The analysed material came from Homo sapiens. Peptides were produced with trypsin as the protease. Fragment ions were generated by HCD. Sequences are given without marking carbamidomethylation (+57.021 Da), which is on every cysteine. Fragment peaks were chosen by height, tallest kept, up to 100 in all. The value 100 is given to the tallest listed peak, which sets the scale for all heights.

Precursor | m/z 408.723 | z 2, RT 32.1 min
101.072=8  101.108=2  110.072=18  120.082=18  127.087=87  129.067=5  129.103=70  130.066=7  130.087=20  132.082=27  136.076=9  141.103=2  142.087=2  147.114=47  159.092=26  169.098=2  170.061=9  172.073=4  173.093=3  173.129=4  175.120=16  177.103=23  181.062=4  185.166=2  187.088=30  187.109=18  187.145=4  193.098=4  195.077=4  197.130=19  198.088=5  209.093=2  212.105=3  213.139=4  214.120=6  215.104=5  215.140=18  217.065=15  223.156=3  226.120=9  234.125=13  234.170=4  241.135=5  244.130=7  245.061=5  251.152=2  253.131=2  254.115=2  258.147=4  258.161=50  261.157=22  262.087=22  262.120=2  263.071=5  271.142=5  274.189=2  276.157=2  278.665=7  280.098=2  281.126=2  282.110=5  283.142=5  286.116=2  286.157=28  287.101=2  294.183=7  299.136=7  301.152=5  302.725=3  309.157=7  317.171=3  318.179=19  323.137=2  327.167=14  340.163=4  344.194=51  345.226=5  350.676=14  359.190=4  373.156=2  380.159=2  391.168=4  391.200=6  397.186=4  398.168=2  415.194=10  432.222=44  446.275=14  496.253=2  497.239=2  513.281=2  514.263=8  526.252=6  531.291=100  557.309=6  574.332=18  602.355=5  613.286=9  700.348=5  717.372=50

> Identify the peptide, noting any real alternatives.
VWVNGNK
Estimated probability: 99%

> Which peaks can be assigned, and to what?
m/z 147.11: y1+
m/z 261.16: y2+
m/z 318.18: y3+
m/z 432.22: y4+
m/z 531.29: y5+
m/z 717.37: y6+
m/z 359.19: y6++
m/z 286.16: b2+
m/z 129.10: y1-H2O+
m/z 130.09: y1-NH3+
m/z 244.13: y2-NH3+
m/z 301.15: y3-NH3+
m/z 415.19: y4-NH3+
m/z 514.26: y5-NH3+
m/z 700.35: y6-NH3+
m/z 350.68: y6-NH3++
m/z 258.16: a2+
m/z 271.14: internal-VNG
m/z 286.12: internal-NGN
m/z 101.11: K immonium
m/z 159.09: W immonium

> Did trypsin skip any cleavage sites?
Missed sites: 0.